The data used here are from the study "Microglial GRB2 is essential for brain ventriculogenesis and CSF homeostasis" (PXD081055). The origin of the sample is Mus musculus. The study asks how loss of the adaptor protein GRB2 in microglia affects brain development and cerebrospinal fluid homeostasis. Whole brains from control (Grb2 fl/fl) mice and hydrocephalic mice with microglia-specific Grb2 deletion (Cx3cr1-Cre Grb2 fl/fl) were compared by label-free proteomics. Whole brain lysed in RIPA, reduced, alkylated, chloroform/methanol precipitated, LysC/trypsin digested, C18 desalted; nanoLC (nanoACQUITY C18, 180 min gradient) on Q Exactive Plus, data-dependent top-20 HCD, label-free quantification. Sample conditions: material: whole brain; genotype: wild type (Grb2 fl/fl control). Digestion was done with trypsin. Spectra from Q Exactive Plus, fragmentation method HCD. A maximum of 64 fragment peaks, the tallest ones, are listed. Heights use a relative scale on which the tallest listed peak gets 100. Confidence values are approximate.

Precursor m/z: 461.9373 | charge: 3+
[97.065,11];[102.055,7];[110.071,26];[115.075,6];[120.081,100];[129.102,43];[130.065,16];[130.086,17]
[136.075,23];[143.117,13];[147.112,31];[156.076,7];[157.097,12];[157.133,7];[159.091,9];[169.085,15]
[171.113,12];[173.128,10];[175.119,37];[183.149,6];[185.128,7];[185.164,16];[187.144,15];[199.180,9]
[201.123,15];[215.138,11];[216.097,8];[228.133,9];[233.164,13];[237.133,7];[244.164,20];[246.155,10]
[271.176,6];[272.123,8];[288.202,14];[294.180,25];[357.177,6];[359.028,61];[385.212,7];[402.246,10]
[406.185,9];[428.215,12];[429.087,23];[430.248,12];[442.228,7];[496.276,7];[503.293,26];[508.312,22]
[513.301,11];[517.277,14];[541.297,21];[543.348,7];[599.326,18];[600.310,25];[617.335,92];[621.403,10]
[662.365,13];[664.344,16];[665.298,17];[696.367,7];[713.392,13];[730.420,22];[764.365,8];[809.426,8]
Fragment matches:
mz,ion
175.119,y1
288.202,y2
402.246,y3
503.293,y4
617.335,y5
730.420,y6
171.113,b2
541.297,b6
271.176,y2-NH3
599.326,y5-H2O
600.310,y5-NH3
713.392,y6-NH3
143.117,a2
513.301,a6
272.123,internal EAA
357.177,internal GVEA
102.055,imm E
Interpretation: LGVEAALINTNLR
Match probability: 99%
Elemental formula: C60H106N18O19
Calculated mass: 1382.7882 Da
Mass error: +1.4 ppm
Order taken from the database: L1-G2, V3-A6